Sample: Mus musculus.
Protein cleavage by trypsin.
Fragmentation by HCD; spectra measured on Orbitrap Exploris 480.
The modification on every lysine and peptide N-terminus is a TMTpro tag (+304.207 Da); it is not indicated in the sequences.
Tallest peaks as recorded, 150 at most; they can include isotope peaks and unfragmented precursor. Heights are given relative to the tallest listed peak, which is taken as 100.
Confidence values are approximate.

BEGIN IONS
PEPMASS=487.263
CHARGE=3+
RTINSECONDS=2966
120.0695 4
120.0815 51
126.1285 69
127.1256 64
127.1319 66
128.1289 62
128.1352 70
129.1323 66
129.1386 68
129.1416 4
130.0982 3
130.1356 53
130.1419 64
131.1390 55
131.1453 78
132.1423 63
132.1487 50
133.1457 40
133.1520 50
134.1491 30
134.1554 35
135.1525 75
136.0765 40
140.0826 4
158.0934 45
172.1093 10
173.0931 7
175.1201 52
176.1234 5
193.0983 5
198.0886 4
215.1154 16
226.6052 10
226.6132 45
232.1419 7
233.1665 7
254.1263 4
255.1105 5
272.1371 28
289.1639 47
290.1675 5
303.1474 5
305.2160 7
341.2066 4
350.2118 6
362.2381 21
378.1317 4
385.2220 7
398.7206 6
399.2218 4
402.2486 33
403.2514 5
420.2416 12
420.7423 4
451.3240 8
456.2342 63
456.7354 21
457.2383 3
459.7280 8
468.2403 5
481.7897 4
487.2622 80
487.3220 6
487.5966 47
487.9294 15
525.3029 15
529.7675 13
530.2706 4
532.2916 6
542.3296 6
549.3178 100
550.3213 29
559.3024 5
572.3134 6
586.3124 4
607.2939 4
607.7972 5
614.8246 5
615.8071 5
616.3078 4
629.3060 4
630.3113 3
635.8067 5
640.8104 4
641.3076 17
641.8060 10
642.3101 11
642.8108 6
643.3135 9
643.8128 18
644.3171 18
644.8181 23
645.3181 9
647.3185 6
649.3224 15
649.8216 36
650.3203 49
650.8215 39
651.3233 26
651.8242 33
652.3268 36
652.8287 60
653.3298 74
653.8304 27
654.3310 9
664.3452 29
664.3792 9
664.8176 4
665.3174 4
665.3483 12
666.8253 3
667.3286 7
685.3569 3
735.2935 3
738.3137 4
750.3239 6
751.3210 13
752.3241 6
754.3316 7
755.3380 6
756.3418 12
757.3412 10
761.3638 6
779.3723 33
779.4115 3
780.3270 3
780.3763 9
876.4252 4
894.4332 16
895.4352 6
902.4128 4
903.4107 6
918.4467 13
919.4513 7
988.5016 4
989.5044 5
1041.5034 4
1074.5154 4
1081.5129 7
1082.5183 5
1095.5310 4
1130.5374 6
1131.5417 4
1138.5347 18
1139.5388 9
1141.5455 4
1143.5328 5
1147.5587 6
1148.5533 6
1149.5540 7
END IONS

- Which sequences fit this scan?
  GYRDDFLGGR (prob. 99%)

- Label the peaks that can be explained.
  {"175.1201": "y1", "232.1419": "y2", "289.1639": "y3", "402.2486": "y4", "549.3178": "y5", "664.3452": "y6", "779.3723": "y7", "468.2403": "y8++", "362.2381": "b1", "525.3029": "b2", "341.2066": "b3++", "398.7206": "b4++", "456.2342": "b5++", "529.7675": "b6++", "586.3124": "b7++", "614.8246": "b8++", "158.0934": "y1-NH3", "215.1154": "y2-NH3", "272.1371": "y3-NH3", "385.2220": "y4-NH3", "532.2916": "y5-NH3", "647.3185": "y6-NH3", "761.3638": "y7-H2O", "918.4467": "y8-NH3", "459.7280": "y8-NH3++", "1081.5129": "y9-NH3", "664.3792": "b3-NH3", "779.4115": "b4-NH3", "894.4332": "b5-NH3", "1041.5034": "b6-NH3", "487.2622": "parent+++", "378.1317": "internal-DDF", "120.0815": "Imm-F", "136.0765": "Imm-Y", "305.2160": "tag ion", "126.1285": "reporter ion", "127.1256": "reporter ion", "127.1319": "reporter ion", "128.1289": "reporter ion", "128.1352": "reporter ion", "129.1323": "reporter ion", "129.1386": "reporter ion", "129.1416": "reporter ion", "130.1356": "reporter ion", "130.1419": "reporter ion", "131.1390": "reporter ion", "131.1453": "reporter ion", "132.1423": "reporter ion", "132.1487": "reporter ion", "133.1457": "reporter ion", "133.1520": "reporter ion", "134.1491": "reporter ion", "134.1554": "reporter ion", "135.1525": "reporter ion", "176.1234": "y1 M+1", "290.1675": "y3 M+1", "399.2218": "b4++ M+1", "403.2514": "y4 M+1", "456.7354": "b5++ M+1", "457.2383": "b5++ M+2", "487.5966": "parent+++ M+1", "487.9294": "parent+++ M+2", "530.2706": "b6++ M+1", "550.3213": "y5 M+1", "780.3763": "y7 M+1", "895.4352": "b5-NH3 M+1", "919.4513": "y8-NH3 M+1", "1082.5183": "y9-NH3 M+1"}

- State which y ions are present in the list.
  y1, y2, y3, y4, y5, y6, y7 and y8.